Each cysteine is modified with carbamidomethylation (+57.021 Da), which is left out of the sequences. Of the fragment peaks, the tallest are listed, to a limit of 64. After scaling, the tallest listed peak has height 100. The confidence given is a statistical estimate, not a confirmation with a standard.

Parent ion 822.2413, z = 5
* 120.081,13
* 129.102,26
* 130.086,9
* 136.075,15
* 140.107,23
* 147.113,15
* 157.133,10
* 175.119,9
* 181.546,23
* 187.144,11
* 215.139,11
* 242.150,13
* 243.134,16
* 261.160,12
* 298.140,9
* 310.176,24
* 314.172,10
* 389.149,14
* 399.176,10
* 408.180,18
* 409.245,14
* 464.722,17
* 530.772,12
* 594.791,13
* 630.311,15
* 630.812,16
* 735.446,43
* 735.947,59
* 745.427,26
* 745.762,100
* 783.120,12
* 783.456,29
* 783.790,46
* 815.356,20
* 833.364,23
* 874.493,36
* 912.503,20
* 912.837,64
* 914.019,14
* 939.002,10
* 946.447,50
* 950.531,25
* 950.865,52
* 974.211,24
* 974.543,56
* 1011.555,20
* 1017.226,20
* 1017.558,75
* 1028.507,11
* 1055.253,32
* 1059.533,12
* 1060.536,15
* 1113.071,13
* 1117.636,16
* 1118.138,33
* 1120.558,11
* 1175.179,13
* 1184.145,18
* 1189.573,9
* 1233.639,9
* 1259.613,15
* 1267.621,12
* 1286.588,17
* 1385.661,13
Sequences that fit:
1. KDGN(+0.98)ASGTTLLEALDCILPPTRPTDKPLRLPLQDVYK	likely
Measured neutral mass: 4106.170 Da
Assignments:
* 120.081,13 = ?
* 129.102,26 = y1-H2O
* 130.086,9 = y1-NH3
* 136.075,15 = Y immonium
* 140.107,23 = ?
* 147.113,15 = y1
* 157.133,10 = ?
* 175.119,9 = ?
* 181.546,23 = ?
* 187.144,11 = ?
* 215.139,11 = ?
* 242.150,13 = ?
* 243.134,16 = ?
* 261.160,12 = ?
* 298.140,9 = ?
* 310.176,24 = y2
* 314.172,10 = internal LEA
* 389.149,14 = internal LDC
* 399.176,10 = ?
* 408.180,18 = b9-H2O²⁺
* 409.245,14 = y3
* 464.722,17 = b10-H2O²⁺
* 530.772,12 = ?
* 594.791,13 = b12²⁺
* 630.311,15 = b13²⁺
* 630.812,16 = b13²⁺ M+1
* 735.446,43 = y12²⁺
* 735.947,59 = y12²⁺ M+1
* 745.427,26 = y19³⁺
* 745.762,100 = ?
* 783.120,12 = y20³⁺
* 783.456,29 = y20³⁺ M+1
* 783.790,46 = y20³⁺ M+2
* 815.356,20 = b9-H2O
* 833.364,23 = b9
* 874.493,36 = ?
* 912.503,20 = y23³⁺
* 912.837,64 = ?
* 914.019,14 = ?
* 939.002,10 = ?
* 946.447,50 = b10
* 950.531,25 = ?
* 950.865,52 = ?
* 974.211,24 = ?
* 974.543,56 = ?
* 1011.555,20 = ?
* 1017.226,20 = ?
* 1017.558,75 = ?
* 1028.507,11 = ?
* 1055.253,32 = ?
* 1059.533,12 = b11
* 1060.536,15 = b11 M+1
* 1113.071,13 = ?
* 1117.636,16 = y19²⁺
* 1118.138,33 = y19²⁺ M+1
* 1120.558,11 = ?
* 1175.179,13 = ?
* 1184.145,18 = ?
* 1189.573,9 = ?
* 1233.639,9 = ?
* 1259.613,15 = b13
* 1267.621,12 = ?
* 1286.588,17 = ?
* 1385.661,13 = ?

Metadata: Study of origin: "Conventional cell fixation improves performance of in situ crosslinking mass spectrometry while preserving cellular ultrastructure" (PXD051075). The study covers Escherichia coli and Homo sapiens. The protease used was trypsin. Fragmentation by HCD; spectra measured on Orbitrap Eclipse.